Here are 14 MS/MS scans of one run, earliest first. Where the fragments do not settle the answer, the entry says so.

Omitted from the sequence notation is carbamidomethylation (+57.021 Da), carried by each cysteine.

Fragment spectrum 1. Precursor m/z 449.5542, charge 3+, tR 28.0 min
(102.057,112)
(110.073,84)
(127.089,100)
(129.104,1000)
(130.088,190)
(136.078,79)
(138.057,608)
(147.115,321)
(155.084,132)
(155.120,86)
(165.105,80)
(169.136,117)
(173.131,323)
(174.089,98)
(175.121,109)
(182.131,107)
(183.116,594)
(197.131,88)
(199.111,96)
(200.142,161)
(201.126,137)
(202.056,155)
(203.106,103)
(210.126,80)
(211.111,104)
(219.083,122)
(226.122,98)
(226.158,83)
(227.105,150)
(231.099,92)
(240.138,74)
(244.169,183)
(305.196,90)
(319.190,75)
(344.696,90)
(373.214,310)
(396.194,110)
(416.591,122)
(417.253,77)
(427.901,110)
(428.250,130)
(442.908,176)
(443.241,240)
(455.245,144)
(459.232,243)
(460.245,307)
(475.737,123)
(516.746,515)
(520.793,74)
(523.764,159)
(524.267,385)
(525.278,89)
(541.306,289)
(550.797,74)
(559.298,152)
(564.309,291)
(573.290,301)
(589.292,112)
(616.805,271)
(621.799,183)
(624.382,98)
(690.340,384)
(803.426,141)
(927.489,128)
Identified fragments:
- y1, 175.121
- y3, 417.253
- y5++, 344.696
- y7++, 459.232
- y8++, 516.746
- y9++, 573.290
- y10++, 616.805
- a2, 174.089
- imm. E, 102.057
Top candidate: NSLDNDRDIER - 0.90
PTMs: none; Theoretical neutral mass: 1345.6222 Da; Species: Carnobacterium divergens; Neutral mass: 1345.641 Da

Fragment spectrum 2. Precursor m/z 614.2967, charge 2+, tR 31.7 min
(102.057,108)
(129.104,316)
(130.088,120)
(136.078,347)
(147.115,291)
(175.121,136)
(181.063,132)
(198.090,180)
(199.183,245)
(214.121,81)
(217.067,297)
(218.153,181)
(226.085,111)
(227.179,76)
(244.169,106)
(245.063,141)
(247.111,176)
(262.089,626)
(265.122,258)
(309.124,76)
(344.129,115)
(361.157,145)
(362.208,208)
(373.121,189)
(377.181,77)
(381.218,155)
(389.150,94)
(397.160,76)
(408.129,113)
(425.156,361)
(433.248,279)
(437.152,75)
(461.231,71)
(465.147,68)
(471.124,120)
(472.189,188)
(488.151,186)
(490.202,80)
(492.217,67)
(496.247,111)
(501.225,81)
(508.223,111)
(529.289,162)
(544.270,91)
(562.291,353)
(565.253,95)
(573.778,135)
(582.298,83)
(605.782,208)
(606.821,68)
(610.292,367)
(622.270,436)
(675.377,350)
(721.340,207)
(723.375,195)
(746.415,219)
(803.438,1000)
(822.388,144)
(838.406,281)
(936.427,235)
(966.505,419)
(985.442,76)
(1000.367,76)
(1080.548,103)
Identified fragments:
- y1, 147.115
- y4, 362.208
- y5, 433.248
- y6, 562.291
- y7, 675.377
- y8, 746.415
- y9, 803.438
- y10, 966.505
- y11, 1080.548
- b2, 262.089
- b3, 425.156
- y1-H2O, 129.104
- y1-NH3, 130.088
- b2-CH4SO, 198.090
- b2-NH3, 245.063
- b3-CH4SO, 361.157
- b3-NH3, 408.129
- b4-NH3, 465.147
- a3, 397.160
- precursor-CH4SO++, 582.298
- precursor-NH3++, 605.782
- imm. E, 102.057
- imm. Y, 136.078
Top candidate: M[+15.9949]NYGAIEAGGTK - 0.99
PTMs: oxidation on M1; Theoretical neutral mass: 1226.5601 Da; Species: Carnobacterium divergens; Neutral mass: 1226.579 Da
Another precursor seems to contribute: ENM[+15.9949]DLNDYAK, 2+, precursor 614.77. Ions: y2 218.153, y3 381.218, y4 496.247, y5 610.292, y6 723.375, y7 838.406, y8 985.442

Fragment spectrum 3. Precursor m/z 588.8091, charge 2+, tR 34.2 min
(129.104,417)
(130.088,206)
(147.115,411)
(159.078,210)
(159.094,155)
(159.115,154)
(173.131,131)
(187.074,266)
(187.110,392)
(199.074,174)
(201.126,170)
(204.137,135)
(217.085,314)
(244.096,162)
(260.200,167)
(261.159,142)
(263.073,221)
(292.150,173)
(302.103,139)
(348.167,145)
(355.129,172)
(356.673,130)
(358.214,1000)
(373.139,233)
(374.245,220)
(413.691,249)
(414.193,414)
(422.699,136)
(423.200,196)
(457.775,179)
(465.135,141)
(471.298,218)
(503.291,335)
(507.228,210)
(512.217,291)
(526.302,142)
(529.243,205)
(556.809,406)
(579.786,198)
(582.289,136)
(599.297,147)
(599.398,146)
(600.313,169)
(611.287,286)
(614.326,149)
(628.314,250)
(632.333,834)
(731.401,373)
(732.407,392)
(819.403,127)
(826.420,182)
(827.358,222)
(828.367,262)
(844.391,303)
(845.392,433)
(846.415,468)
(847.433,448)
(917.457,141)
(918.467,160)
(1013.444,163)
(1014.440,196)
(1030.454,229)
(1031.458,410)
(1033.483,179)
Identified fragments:
- y1, 147.115
- y2, 204.137
- y3, 261.159
- y4, 358.214
- y5, 471.298
- y6, 599.398
- y9++, 457.775
- b2, 263.073
- b4, 465.135
- b7, 819.403
- y1-H2O, 129.104
- y1-NH3, 130.088
- y2-NH3, 187.110
- b2-CH4SO, 199.074
- precursor-CH4SO++, 556.809
Top candidate: M[+15.9949]DSDLKLPGGK - 0.99
PTMs: oxidation on M1; Theoretical neutral mass: 1175.5856 Da; Neutral mass: 1175.604 Da
Another precursor seems to contribute: QDREVTDADVEENIK, 3+, precursor 587.62. Ions: b2 244.096, y2 260.200, y3 374.245, y4 503.291, b4 529.243, b5 628.314, y5 632.333, y6 731.401, b7 844.391, b9 1030.454

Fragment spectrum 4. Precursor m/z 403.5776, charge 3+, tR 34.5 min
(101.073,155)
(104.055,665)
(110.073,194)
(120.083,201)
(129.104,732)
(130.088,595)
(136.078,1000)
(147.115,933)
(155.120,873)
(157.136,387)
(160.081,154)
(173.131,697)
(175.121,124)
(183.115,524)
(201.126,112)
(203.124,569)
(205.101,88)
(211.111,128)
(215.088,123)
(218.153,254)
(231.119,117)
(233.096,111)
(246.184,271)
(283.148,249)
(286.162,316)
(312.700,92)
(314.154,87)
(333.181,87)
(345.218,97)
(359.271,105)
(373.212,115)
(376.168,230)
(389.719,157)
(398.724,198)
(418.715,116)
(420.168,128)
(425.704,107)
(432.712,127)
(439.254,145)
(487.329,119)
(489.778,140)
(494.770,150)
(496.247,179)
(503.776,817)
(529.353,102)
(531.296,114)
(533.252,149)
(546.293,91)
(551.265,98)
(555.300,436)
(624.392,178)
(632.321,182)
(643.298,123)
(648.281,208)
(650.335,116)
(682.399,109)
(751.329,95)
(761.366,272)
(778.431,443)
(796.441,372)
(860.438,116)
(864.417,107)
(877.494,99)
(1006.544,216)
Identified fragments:
- y1, 147.115
- y3, 345.218
- y6, 682.399
- y1-NH3, 130.088
- y6-NH3++, 333.181
- y7-NH3, 778.431
- y7-NH3++, 389.719
- a2, 157.136
- imm. H, 110.073
Top candidate: ALGATIVHTPTK - 0.90
PTMs: none; Theoretical neutral mass: 1207.6925 Da; Neutral mass: 1207.711 Da

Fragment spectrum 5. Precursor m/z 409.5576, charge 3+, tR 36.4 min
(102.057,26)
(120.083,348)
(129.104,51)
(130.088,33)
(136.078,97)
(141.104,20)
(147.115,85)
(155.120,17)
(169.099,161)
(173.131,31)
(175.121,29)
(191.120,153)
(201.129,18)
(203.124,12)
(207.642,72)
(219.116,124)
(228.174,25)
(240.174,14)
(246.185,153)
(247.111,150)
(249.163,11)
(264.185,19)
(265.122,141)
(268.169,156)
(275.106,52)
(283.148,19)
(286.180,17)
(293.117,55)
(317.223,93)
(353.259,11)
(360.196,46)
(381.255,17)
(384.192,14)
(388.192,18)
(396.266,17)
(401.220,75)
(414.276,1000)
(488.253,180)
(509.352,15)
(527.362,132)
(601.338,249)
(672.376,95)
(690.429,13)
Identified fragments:
- y1, 147.115
- y2, 246.185
- y1-NH3, 130.088
- a2, 283.148
- imm. F, 120.083
- imm. Y, 136.078
Top candidate: FYNAELDKVK - 0.60
Neutral mass: 1225.651 Da

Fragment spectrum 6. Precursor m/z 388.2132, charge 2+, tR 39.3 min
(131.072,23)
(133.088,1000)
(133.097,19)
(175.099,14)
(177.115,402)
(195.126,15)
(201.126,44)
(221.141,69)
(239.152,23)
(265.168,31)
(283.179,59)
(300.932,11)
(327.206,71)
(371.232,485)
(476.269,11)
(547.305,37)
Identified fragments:
- y4, 476.269
- y5, 547.305
- a2, 201.126
Top candidate: DIAFGPR - 0.90
PTMs: none; Theoretical neutral mass: 774.4024 Da; Neutral mass: 774.412 Da

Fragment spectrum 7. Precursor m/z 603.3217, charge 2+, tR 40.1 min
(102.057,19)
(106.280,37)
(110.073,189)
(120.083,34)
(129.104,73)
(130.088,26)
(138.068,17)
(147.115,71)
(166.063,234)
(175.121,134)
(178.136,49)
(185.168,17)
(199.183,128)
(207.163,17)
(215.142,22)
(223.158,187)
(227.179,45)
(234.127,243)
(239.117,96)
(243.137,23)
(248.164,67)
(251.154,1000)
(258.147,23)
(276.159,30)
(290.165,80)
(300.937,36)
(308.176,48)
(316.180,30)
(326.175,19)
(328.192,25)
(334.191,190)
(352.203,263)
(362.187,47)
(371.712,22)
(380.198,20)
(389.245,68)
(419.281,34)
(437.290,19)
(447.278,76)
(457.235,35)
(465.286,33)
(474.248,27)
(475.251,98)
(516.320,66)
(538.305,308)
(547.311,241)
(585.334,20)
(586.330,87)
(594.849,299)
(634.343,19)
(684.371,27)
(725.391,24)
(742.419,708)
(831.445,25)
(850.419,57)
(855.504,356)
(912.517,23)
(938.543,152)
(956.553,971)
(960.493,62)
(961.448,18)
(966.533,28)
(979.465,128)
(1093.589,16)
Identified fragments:
- y1, 175.121
- y5, 634.343
- y7, 850.419
- y8, 979.465
- b2, 227.179
- y8-H2O, 961.448
- a2, 199.183
- imm. E, 102.057
Top candidate: LIESENMTLR - 0.90
PTMs: none; Theoretical neutral mass: 1204.6122 Da; Species: Carnobacterium divergens; Neutral mass: 1204.629 Da
Another precursor seems to contribute: LHTLPEVIER, 2+, precursor 603.85. Ions: b2 251.154, b3 352.203, b4 465.286, y4 516.320, y6 742.419, y7 855.504, y8 956.553

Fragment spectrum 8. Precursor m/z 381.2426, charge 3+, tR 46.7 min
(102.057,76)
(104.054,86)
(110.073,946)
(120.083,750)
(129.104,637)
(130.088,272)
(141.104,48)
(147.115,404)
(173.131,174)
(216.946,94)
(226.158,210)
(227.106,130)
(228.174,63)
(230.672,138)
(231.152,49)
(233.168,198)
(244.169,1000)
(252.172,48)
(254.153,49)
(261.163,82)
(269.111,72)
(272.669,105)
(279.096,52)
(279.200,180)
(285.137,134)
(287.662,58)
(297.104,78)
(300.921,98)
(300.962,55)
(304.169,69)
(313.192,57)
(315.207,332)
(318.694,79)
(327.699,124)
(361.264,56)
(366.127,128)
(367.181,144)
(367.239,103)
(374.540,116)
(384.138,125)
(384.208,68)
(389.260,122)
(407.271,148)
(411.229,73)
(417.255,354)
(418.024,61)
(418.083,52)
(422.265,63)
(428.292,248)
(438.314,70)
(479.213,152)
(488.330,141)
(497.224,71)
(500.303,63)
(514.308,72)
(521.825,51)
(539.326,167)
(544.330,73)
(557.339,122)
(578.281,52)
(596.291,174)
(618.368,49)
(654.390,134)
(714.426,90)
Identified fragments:
- y1, 147.115
- y2, 244.169
- y3, 315.207
- y4, 428.292
- y5, 557.339
- y6, 654.390
- y6++, 327.699
- y9++, 521.825
- b2, 228.174
- b4, 488.330
- b6, 714.426
- y1-H2O, 129.104
- y1-NH3, 130.088
- y2-H2O, 226.158
- y5-H2O, 539.326
- y6-H2O++, 318.694
- internal KLF, 389.260
- internal PELA, 411.229
- imm. E, 102.057
- imm. F, 120.083
Top candidate: VKLFPELAPK - 0.99
PTMs: none; Theoretical neutral mass: 1140.6907 Da; Neutral mass: 1140.706 Da

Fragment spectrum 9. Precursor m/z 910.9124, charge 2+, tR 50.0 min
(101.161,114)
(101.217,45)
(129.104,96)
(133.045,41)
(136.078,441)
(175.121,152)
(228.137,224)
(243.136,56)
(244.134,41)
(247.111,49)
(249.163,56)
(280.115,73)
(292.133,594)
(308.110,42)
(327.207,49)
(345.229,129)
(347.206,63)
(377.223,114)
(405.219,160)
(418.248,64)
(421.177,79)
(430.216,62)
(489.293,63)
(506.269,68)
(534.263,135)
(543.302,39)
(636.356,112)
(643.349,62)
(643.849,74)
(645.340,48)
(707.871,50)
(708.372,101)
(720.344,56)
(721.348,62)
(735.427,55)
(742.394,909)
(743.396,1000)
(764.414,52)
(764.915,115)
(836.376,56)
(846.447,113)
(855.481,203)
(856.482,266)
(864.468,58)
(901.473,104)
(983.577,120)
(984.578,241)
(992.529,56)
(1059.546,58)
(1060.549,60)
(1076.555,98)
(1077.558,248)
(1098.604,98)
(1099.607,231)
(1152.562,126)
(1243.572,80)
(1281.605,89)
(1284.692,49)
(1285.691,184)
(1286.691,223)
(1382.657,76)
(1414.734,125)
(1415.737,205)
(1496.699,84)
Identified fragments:
- y12, 1243.572
- b2, 308.110
- y3-NH3, 244.134
- a1, 133.045
- a2, 280.115
- imm. Y, 136.078
Top candidate: CFNGVAQDVYDYAGGGK - 0.60
Neutral mass: 1819.810 Da

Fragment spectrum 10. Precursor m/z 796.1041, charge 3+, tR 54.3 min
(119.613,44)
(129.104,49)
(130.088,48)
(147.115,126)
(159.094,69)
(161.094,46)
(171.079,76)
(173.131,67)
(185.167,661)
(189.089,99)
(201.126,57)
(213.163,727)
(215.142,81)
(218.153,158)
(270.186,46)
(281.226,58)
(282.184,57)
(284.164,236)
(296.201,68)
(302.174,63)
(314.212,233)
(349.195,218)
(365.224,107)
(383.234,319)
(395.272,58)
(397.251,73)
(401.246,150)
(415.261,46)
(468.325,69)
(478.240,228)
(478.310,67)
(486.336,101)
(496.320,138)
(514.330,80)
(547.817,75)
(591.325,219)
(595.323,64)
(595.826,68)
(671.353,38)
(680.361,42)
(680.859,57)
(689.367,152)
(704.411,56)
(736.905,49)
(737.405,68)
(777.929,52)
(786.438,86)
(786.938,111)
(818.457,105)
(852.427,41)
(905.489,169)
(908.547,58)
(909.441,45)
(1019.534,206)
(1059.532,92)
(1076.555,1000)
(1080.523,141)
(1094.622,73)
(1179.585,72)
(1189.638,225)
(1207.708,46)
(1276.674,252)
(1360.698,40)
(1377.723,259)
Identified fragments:
- y7, 689.367
- y8, 852.427
- y9, 909.441
- y11, 1080.523
- y12, 1179.585
- b8, 908.547
- b9, 1094.622
- b9++, 547.817
- b10, 1207.708
- y7-H2O, 671.353
- b5-NH3++, 284.164
- imm. W, 159.094
Top candidate: ILNSRPINWLVGNGYGTEIGGR - 0.90
PTMs: none; Theoretical neutral mass: 2385.2553 Da; Neutral mass: 2385.290 Da

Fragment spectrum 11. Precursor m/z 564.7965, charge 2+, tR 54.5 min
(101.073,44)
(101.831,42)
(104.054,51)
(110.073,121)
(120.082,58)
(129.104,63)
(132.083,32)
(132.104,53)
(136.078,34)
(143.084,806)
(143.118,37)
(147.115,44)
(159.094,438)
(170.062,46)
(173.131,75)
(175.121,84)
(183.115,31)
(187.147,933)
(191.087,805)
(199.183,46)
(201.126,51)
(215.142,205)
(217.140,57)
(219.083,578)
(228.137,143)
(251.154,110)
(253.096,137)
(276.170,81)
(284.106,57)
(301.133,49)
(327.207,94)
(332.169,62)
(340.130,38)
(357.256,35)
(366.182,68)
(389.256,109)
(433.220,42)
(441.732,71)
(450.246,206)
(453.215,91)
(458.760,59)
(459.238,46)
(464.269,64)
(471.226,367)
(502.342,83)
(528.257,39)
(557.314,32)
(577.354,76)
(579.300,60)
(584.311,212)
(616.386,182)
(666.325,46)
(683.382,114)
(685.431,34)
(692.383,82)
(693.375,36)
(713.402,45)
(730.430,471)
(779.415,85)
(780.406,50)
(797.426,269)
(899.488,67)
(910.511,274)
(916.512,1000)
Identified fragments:
- y1, 132.104
- y4, 471.226
- y5, 584.311
- y6, 683.382
- y7, 797.426
- y8, 910.511
- b2, 219.083
- b3, 332.169
- y2-H2O, 201.126
- y4-H2O, 453.215
- y7-H2O, 779.415
- y7-NH3, 780.406
- b5-NH3, 528.257
- a2, 191.087
- internal LNV, 327.207
- internal HDS, 340.130
- internal LHD, 366.182
- internal NVLH, 464.269
- imm. M, 104.054
- imm. H, 110.073
Top candidate: SMLNVLHDSI - 0.99
PTMs: none; Theoretical neutral mass: 1127.5645 Da; Species: Carnobacterium divergens; Neutral mass: 1127.578 Da

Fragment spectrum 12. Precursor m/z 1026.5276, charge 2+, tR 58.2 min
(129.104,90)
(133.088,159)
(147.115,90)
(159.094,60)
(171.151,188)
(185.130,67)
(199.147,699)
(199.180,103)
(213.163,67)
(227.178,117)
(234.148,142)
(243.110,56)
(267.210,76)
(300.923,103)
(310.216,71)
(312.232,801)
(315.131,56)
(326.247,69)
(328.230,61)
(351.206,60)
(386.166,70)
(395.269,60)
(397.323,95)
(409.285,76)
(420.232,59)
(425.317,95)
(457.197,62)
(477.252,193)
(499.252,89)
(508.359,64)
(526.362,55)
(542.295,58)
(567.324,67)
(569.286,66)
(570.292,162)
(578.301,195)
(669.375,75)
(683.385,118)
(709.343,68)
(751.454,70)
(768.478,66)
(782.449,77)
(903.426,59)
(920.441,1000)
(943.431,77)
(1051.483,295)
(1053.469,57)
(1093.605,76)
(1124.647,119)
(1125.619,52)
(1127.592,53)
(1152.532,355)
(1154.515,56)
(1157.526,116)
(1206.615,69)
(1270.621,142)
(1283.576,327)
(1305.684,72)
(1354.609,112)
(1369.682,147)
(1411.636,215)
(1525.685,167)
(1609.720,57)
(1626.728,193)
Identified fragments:
- y1, 147.115
- y2, 234.148
- y3, 420.232
- y4, 477.252
- y5, 578.301
- y6, 709.343
- y8, 920.441
- y9, 1051.483
- y10, 1152.532
- y11, 1283.576
- y12, 1354.609
- y13, 1411.636
- y14, 1525.685
- y15, 1626.728
- b2, 199.147
- b3, 312.232
- b4, 425.317
- b5, 526.362
- b8, 768.478
- y1-H2O, 129.104
- b5-H2O, 508.359
- a2, 171.151
- a4, 397.323
- internal VL, 213.163
- internal LL, 227.178
- internal NGA, 243.110
- internal LLT-H2O, 310.216
- internal VLL, 326.247
- internal LLT, 328.230
- imm. W, 159.094
Top candidate: VVLLTNGAMTMPNMTGWSK via the M+1 peak - 0.90
PTMs: none; Theoretical neutral mass: 2050.0050 Da; Neutral mass: 2051.041 Da (M+1 peak)

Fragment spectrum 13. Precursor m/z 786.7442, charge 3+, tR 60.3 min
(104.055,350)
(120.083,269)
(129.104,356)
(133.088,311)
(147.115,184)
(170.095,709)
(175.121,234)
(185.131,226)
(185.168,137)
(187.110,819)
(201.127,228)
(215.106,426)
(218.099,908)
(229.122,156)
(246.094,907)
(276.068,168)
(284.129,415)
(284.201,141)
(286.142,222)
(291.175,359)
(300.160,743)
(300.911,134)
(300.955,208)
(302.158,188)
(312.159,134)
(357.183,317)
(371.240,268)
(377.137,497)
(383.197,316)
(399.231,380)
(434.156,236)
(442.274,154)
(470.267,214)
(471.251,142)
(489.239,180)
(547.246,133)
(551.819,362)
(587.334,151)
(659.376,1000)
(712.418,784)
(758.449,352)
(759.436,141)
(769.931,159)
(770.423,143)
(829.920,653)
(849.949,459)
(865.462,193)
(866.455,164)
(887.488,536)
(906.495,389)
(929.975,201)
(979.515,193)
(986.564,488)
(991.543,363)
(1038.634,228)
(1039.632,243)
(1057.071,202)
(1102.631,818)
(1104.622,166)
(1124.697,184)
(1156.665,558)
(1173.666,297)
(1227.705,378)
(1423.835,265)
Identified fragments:
- y1, 175.121
- y5, 659.376
- y6, 758.449
- y7, 887.488
- y8, 986.564
- y10, 1156.665
- y11, 1227.705
- y13, 1423.835
- y13++, 712.418
- y14++, 769.931
- y15++, 849.949
- y16++, 906.495
- y18++, 991.543
- y19++, 1057.071
- b2, 246.094
- b3, 377.137
- b4, 434.156
- b5, 547.246
- a2, 218.099
- internal VE-CO, 201.127
- internal VE, 229.122
- internal CD, 276.068
- internal GLI, 284.201
- internal MGL, 302.158
- internal DPV, 312.159
- internal DPVA, 383.197
- internal GLVE, 399.231
- imm. M, 104.055
Top candidate: NMMGLICDPVAGLVEVPCVKR - 0.99
PTMs: only the fixed ones; Theoretical neutral mass: 2357.1728 Da; Neutral mass: 2357.211 Da

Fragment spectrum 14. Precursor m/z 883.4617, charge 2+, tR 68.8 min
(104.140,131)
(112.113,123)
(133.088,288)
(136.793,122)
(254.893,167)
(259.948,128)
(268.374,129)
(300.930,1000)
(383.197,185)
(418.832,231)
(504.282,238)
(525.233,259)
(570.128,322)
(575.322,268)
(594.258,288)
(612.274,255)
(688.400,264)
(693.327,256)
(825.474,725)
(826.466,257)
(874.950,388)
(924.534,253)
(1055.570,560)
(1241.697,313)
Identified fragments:
- y4, 504.282
- y5, 575.322
- y6, 688.400
- y7, 825.474
- y8, 924.534
- y9, 1055.570
- y11, 1241.697
- b5, 525.233
- b6, 612.274
- b6-H2O, 594.258
- b7-H2O, 693.327
- precursor-NH3++, 874.950
Top candidate: [-17.0265]-QADLNSVMVHLAESLR - 0.99
PTMs: cyclisation to pyroglutamate on the N-terminus; Theoretical neutral mass: 1764.8829 Da; Species: Carnobacterium divergens; Neutral mass: 1764.909 Da

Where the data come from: Conditions of this sample: material: bacterial cells; medium: meat simulation medium; time: exponential growth phase. The digest was prepared with trypsin. Spectra from Q Exactive HF-X, fragmentation method HCD.